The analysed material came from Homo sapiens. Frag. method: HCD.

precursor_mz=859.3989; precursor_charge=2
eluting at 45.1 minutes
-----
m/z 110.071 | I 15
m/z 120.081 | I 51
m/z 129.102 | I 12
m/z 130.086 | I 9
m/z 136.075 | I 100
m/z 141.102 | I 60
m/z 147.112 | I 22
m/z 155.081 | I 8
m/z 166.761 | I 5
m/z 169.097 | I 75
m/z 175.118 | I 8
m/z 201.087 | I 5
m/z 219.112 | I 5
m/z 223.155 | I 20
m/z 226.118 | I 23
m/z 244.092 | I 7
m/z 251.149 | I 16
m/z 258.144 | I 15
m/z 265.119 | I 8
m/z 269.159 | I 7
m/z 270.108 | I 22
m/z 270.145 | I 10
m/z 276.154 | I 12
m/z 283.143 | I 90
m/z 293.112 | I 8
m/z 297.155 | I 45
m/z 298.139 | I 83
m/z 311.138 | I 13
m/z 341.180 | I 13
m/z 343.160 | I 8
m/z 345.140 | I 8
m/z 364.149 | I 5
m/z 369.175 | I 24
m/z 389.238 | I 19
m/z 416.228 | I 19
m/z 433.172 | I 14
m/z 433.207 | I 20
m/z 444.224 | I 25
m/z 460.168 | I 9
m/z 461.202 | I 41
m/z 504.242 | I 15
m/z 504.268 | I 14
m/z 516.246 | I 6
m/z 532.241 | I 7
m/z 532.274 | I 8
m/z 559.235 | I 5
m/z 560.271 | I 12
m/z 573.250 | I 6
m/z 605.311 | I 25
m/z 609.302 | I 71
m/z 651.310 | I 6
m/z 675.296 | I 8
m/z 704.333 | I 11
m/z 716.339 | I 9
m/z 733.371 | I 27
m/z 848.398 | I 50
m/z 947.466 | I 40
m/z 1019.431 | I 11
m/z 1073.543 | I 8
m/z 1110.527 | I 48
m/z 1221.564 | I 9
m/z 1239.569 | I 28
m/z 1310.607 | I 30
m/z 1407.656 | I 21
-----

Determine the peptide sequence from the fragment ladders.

For the precursor at m/z 859.3989 in charge state 2+, the neutral mass is 1716.783 Da.

y series, C-terminal residue first, counted from water plus a proton (19.018):
y1 147.112: +128.094 = K
y2 276.154: +129.042 = E
y3 389.238: +113.084 = L/I
y4 504.268: +115.030 = D
y5 605.311: +101.043 = T
y6 733.371: +128.060 = Q
y7 848.398: +115.027 = D
y8 947.466: +99.068 = V
y9 1110.527: +163.061 = Y
y10 1239.569: +129.042 = possibly E
y11 1310.607: +71.038 = A
y12 1407.656: +97.049 = P
How far from the last y ion to MH+? 310.13 = a gap, perhaps F + Y

The steps fix (310.13 Da)PA(129.042 Da)YVDQTDLEK, where a mass stands for residues that they leave open. Mass does not tell L from I, so L stands for either.

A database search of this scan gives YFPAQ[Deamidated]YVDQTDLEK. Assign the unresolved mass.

- YF: calculated 310.132, observed 310.13
- Q[Deamidated]: calculated 129.043, observed 129.042
Its calculated mass is 1716.788 Da, and the precursor gives 1716.783.

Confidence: almost certain
Ions assigned:
147.112 y1
276.154 y2
389.238 y3
504.268 y4
605.311 y5
733.371 y6
848.398 y7
947.466 y8
1110.527 y9
1239.569 y10
1310.607 y11
1407.656 y12
704.333 y12^2
311.138 b2
129.102 y1-H2O
130.086 y1-NH3
258.144 y2-H2O
716.339 y6-NH3
1221.564 y10-H2O
283.143 a2
141.102 internal PA-CO
169.097 internal PA
201.087 internal AQ[Deamidated]
244.092 internal DQ
265.119 internal Q[Deamidated]Y-CO
293.112 internal Q[Deamidated]Y
298.139 internal PAQ[Deamidated]
343.160 internal VDQ
345.140 internal DQT
364.149 internal AQ[Deamidated]Y
460.168 internal DQTD
461.202 internal PAQ[Deamidated]Y
560.271 internal PAQ[Deamidated]YV
675.296 internal PAQ[Deamidated]YVD
120.081 imm. F
136.075 imm. Y